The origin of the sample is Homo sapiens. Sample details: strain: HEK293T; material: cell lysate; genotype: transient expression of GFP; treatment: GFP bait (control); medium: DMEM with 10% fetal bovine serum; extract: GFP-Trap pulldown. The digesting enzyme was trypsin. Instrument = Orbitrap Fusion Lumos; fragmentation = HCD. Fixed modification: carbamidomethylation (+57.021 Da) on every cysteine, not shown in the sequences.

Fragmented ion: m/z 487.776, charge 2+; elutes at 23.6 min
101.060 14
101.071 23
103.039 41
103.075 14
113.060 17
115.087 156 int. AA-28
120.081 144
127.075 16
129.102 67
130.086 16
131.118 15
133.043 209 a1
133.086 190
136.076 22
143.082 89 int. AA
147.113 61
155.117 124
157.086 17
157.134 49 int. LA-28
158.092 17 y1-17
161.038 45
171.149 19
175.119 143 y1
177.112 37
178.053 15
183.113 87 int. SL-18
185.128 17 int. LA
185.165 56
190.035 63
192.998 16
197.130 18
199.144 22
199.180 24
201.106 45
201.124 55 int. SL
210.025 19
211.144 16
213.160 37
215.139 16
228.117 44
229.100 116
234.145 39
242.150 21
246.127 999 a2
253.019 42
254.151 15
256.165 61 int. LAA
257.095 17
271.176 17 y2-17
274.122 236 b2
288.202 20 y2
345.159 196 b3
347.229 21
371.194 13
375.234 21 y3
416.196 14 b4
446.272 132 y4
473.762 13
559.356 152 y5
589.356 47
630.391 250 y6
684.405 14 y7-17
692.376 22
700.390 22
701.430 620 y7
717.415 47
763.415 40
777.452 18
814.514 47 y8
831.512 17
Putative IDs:
* CLAALASLR (confidence 99%)
Modified residues: only the fixed ones
Formula: C41H75N13O12S
Monoisotopic mass: 973.5379 Da
Bonds covered: 8 of 8
Protein: Interleukin enhancer-binding factor 3 (ILF3, Q12906)
Organism: Homo sapiens
Residues the ladder does not order: none